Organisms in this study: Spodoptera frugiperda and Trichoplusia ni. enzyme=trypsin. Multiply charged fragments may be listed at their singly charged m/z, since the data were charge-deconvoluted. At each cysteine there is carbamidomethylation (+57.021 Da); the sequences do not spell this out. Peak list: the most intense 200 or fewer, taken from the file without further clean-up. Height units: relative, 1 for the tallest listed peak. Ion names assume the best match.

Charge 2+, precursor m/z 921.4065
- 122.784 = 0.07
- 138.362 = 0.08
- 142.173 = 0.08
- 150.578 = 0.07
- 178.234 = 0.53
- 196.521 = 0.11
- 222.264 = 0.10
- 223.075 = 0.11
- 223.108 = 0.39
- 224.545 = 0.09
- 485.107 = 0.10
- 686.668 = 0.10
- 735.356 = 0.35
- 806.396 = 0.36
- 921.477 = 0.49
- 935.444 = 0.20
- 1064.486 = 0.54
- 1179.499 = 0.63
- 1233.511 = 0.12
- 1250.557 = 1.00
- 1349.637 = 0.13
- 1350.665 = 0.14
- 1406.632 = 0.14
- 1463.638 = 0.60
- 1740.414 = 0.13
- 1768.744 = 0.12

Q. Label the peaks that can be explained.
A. 735.356 = y6; 806.396 = y7; 935.444 = y8; 1064.486 = y9; 1179.499 = y10; 1250.557 = y11; 1349.637 = y12; 1406.632 = y13; 1463.638 = y14; 1233.511 = y11-NH3; 223.108 = a2

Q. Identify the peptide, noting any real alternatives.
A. SYQGGVADEEAGNNFQR
Match confidence: very strong

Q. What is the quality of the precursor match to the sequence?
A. The deviation from the calculated m/z of 921.4061 is +0.4 ppm.

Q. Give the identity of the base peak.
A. The peak at m/z 1250.557 is the ion y11, which here means the last 11 residues (ADEEAGNNFQR), charge 1+.

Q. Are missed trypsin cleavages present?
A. Zero missed sites.